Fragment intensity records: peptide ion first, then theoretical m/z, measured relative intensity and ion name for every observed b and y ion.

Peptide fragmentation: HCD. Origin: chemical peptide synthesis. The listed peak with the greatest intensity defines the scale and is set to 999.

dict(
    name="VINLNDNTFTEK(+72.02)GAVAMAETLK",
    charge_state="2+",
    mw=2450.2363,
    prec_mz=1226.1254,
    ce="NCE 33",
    ms2=[(147.113, 131, "y1"), (213.160, 436, "b2"), (260.197, 111, "y2"), (327.203, 999, "b3"), (361.245, 265, "y3"), (440.287, 72, "b4"), (490.287, 234, "y4"), (554.330, 41, "b5"), (561.324, 365, "y5"), (669.357, 45, "b6"), (692.365, 371, "y6"), (763.402, 704, "y7"), (862.470, 228, "y8"), (933.507, 153, "y9"), (990.529, 690, "y10"), (1190.645, 511, "y11"), (1319.688, 297, "y12"), (1420.735, 480, "y13"), (1567.804, 200, "y14"), (1668.851, 100, "y15"), (1782.894, 53, "y16"), (1897.921, 85, "y17")]
)

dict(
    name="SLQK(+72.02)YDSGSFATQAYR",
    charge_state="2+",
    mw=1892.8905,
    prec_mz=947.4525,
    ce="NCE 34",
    ms2=[(175.119, 999, "y1"), (201.123, 372, "b2"), (329.182, 455, "b3"), (338.182, 136, "y2"), (409.219, 231, "y3"), (529.298, 274, "b4"), (638.326, 213, "y5"), (709.363, 201, "y6"), (943.463, 203, "y8"), (1000.485, 246, "y9"), (1087.517, 329, "y10"), (1202.544, 446, "y11"), (1365.607, 418, "y12")]
)

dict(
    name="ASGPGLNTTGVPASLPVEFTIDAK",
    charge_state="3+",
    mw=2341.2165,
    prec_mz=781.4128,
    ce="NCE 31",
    ms2=[(147.113, 77, "y1"), (159.076, 53, "b2"), (216.098, 42, "b3"), (218.150, 210, "y2"), (313.151, 5, "b4"), (333.177, 80, "y3"), (412.213, 34, "y7 2+"), (446.261, 71, "y4"), (461.748, 10, "y8 2+"), (483.256, 114, "b6"), (510.274, 296, "y9 2+"), (547.309, 118, "y5"), (566.816, 44, "y10 2+"), (597.299, 58, "b7"), (694.377, 188, "y6"), (698.347, 44, "b8"), (772.422, 5, "y15 2+"), (799.394, 21, "b9"), (823.420, 253, "y7"), (856.416, 92, "b10"), (922.488, 92, "y8"), (955.484, 319, "b11"), (1019.541, 999, "y9"), (1052.537, 15, "b12"), (1123.574, 23, "b13"), (1132.625, 58, "y10"), (1210.606, 36, "b14"), (1219.657, 101, "y11"), (1290.694, 46, "y12"), (1323.690, 20, "b15"), (1387.747, 78, "y13")]
)

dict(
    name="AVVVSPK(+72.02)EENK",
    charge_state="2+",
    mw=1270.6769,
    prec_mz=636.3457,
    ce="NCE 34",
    ms2=[(147.113, 330, "y1"), (171.113, 999, "b2"), (261.156, 56, "y2"), (270.181, 378, "b3"), (369.250, 35, "b4"), (408.709, 121, "y6 2+"), (452.225, 127, "y7 2+"), (519.241, 50, "y4"), (719.357, 53, "y5"), (816.410, 473, "y6"), (903.442, 682, "y7"), (1002.510, 318, "y8"), (1101.579, 133, "y9")]
)